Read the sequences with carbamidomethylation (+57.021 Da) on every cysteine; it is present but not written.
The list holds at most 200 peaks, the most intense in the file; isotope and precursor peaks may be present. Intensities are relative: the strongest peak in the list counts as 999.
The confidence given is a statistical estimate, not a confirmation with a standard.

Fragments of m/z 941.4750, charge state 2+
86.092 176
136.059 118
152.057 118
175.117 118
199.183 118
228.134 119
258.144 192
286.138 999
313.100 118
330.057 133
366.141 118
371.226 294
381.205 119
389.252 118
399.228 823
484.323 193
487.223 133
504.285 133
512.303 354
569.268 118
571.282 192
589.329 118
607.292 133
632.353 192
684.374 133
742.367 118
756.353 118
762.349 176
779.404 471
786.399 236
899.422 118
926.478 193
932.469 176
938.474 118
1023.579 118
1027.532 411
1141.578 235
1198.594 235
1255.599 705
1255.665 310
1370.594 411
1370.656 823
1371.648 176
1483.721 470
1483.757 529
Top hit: GDIIIDGGNTFFQDTIR
Chance of being right: 99%
Mods: none
Calculated mass: 1880.9268 Da
Precursor mass error: +4.6 ppm
Share of listed intensity explained: 61%
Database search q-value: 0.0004
Observed mass: 1880.935 Da
Residues whose order the peaks leave open: G1-I3, F12-Q13, T15-I16
Marked peaks: y1 175.117, a3 258.144, b3 286.138, y3 389.252, b4 399.228, y4 504.285, b5 512.303, y9²⁺ 571.282, y13²⁺ 742.367, y6 779.404, y7 926.478, p-H2O²⁺ 932.469, b10-H2O 938.474, y8 1027.532, y9 1141.578, y10 1198.594, y11 1255.599, y12 1370.656, y12+i 1371.648, y13 1483.721

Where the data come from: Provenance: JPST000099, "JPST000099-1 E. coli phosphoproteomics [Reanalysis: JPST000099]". Sample organism: Escherichia coli. Recorded for this sample: extract: phosphopeptide enrichment. Peptides were produced with trypsin as the protease. The mass spectrometer was TripleTOF 5600.